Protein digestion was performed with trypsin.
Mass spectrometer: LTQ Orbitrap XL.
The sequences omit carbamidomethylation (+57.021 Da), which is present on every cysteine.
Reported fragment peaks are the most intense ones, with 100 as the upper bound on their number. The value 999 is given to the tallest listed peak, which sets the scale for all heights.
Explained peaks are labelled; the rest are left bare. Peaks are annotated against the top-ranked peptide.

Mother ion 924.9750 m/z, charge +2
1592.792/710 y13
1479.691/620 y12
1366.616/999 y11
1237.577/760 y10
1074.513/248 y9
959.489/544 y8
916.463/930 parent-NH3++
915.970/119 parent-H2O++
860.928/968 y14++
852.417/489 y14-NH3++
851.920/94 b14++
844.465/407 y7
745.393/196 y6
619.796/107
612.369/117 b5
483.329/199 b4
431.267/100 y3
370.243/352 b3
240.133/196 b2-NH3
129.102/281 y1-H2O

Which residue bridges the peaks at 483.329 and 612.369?
The spacing comes out at 129.040. That corresponds to glutamate (E), residue mass 129.043.

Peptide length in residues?
It contains 15 residues.

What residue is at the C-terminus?
Lysine (K)

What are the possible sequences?
KQLLEYDDVANEQRK
Assignment confidence: 99%